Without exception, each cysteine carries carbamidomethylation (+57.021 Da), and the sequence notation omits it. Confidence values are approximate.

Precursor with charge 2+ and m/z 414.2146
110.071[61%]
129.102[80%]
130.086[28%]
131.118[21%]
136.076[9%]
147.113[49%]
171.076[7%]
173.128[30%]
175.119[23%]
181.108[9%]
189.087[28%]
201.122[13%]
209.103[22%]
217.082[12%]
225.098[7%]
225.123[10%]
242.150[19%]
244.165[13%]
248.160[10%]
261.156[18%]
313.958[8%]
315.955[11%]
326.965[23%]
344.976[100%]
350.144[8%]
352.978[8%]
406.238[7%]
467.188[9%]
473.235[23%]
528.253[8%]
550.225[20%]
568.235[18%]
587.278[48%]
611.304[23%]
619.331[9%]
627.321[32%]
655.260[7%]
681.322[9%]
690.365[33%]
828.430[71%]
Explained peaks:
ion	m/z
imm(H)	110.071
y1-H2O	129.102
y1-NH3	130.086
y1	147.113
a2	181.108
b2	209.103
b4	467.188
b5-H2O	550.225
b5	568.235
y5	619.331
b6	681.322
y6	690.365
Candidate sequences: {"HAEETLK": "99%"}
Modifications: none
Monoisotopic mass: 826.4185 Da
Error: -4.6 ppm
Explained intensity: 37%
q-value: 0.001

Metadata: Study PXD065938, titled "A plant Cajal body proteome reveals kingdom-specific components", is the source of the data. The sample analysed here came from Nicotiana benthamiana. Recorded for this sample: material: leaf nuclear fractions and isolated Cajal bodies; extract: fluorescence-activated sorted nuclei and particles, crosslink reversed; method: label-free, Orbitrap Exploris 480, top20 HCD; pooled peak list. Peptides were generated by digestion with trypsin. Fragment peaks have been charge-reduced to 1+ wherever their charge could be determined.